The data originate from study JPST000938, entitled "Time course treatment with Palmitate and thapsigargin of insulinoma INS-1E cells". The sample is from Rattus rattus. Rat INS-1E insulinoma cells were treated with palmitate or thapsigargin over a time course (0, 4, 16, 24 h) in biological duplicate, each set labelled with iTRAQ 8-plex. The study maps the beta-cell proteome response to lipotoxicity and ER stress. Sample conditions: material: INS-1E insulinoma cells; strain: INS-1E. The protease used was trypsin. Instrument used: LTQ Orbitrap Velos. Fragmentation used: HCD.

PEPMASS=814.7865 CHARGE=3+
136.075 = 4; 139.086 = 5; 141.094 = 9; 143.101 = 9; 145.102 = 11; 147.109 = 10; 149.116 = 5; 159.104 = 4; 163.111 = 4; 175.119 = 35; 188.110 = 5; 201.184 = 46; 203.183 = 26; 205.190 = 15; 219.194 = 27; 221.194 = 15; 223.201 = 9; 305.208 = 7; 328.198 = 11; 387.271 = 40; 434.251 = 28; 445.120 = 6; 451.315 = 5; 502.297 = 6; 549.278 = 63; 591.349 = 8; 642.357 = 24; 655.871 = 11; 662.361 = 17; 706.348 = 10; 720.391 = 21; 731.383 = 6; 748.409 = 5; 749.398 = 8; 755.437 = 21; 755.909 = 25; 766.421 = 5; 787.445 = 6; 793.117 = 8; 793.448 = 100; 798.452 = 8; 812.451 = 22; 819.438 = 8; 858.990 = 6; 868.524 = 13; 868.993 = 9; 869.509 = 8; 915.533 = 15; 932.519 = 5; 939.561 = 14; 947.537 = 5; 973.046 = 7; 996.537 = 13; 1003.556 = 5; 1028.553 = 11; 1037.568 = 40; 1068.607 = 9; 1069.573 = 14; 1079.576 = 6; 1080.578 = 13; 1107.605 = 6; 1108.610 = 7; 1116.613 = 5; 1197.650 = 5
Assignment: [+304.2054]-EDISK[+304.2054]EEALLGM[+15.9949]DLVR
P(correct): 0.99
PTMs: an iTRAQ 8-plex tag on the N-terminus, an iTRAQ 8-plex tag on K5 and oxidation on M12 | Formula: C91[13C]14H180N26[15N]2O35S | Precursor error: +3.3 ppm | Explained intensity: 60% | Measured neutral mass: 2441.338 Da
Annotation: 175.119 [y1], 305.208 [whole tag], 387.271 [y3], 434.251 [b1], 502.297 [y4], 549.278 [b2], 591.349 [b5++], 642.357 [y6-CH4SO], 655.871 [b6++], 662.361 [b3], 706.348 [y6], 720.391 [b7++], 731.383 [b4-H2O], 749.398 [b4], 755.437 [y7-CH4SO], 755.909 [b8++], 793.448 [precursor-CH4SO+++], 812.451 [b9++], 819.438 [y7], 868.524 [y8-CH4SO], 868.993 [b10++], 869.509 [b10++ isotope], 915.533 [y14-CH4SO++], 932.519 [y8], 939.561 [y9-CH4SO], 947.537 [y14++], 996.537 [y15-NH3++], 1003.556 [y9], 1068.607 [y10-CH4SO], 1197.650 [y11-CH4SO]